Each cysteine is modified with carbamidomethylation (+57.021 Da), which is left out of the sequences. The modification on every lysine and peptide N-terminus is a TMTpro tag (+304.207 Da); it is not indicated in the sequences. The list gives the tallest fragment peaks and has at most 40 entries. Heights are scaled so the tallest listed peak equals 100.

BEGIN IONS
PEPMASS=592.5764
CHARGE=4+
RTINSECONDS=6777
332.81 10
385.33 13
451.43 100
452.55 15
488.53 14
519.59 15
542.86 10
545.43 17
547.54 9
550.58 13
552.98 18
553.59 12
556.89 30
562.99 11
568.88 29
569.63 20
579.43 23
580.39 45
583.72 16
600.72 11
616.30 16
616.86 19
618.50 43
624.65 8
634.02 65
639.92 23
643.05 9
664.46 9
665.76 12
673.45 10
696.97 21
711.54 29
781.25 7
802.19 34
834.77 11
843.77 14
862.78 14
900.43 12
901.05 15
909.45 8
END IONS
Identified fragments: 451.43 [y1 +K], 550.58 [y2 +V], 664.46 [y3 +N], 616.30 [y8^2], 553.59 [b2 +TF], 624.65 [b3 +A], 711.54 [b4 +S], 568.88 [b8^2], 843.77 [b13-18^2], 909.45 [b6 or b14^2], 452.55 [y1 13C]
Candidates, best first:
1) TFASPTQVFFDSANVK (confidence 99%)
Modified residues: only the fixed ones | Chemical formula: C97[13C]14H169N21[15N]4O31 | Matched intensity: 31% | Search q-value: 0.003 | Protein match: ATP synthase F(1) complex subunit delta, mitochondrial (Atp5f1d, Q9D3D9) | Residues: 41-56 | Taxon: Mus musculus | Cleavage: one end was not made by the enzyme | Order not fixed by the main ion series: T1-F2, P5-V8, F9-A13

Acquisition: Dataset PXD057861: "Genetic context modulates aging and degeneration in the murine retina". The sample was prepared from Mus musculus. Conditions of this sample: material: retina; mixed conditions: nine mouse strains at 4, 12 and 18 months, both sexes, plus pooled carrier channel. Proteolytic enzyme: trypsin. MS2 spectra: CID, acquired on Orbitrap Eclipse. MS2 resolution: low (0.5 m/z tolerance).